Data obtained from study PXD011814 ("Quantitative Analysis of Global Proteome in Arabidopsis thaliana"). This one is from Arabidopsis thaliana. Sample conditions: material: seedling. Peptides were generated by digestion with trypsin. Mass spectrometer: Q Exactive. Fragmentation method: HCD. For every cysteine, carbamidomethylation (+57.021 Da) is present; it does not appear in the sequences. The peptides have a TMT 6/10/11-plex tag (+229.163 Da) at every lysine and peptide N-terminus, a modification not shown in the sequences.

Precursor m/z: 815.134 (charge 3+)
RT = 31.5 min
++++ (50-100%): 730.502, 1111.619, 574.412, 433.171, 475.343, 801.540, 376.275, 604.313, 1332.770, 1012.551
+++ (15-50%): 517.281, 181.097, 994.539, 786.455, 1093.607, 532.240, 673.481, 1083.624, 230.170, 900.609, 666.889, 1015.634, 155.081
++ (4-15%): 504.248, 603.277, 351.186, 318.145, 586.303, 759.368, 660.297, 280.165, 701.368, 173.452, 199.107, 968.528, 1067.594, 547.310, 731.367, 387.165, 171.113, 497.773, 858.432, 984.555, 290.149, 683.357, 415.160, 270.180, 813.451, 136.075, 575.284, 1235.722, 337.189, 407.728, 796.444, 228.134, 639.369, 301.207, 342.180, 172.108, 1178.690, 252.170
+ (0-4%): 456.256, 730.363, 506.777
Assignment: ATDSPLPTVPGYDVAGVVVK (prob. 0.99)
Chemical formula: C106[13C]8H185N23[15N]2O33
Share of listed intensity explained: 83%
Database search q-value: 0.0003
Order not fixed by the main ion series: T2-D3, L6-T8
Assignments:
- 730.502: y5+
- 1111.619: b9+
- 574.412: y3+
- 433.171: PGYD internal
- 475.343: y2+
- 801.540: y6+
- 376.275: y1+
- 604.313: b4+
- 1332.770: y11+
- 1012.551: b8+
- 517.281: b3+
- 181.097: PT-H2O internal
- 994.539: b8-H2O+
- 1093.607: b9-H2O+
- 532.240: PGYDV internal
- 673.481: y4+
- 1083.624: a9+
- 230.170: intact tag
- 900.609: y7+
- 666.889: y11++
- 1015.634: y8+
- 155.081: PG internal
- 603.277: PGYDVA internal
- 318.145: PGY internal
- 586.303: b4-H2O+
- 701.368: b5+
- 199.107: PT internal
- 171.113: VA internal
- 984.555: a8+
- 683.357: b5-H2O+
- 136.075: imm(Y)
- 1235.722: y10+
- 796.444: b6-H2O+
- 228.134: VAG internal
- 301.207: b1+
- 1178.690: y9+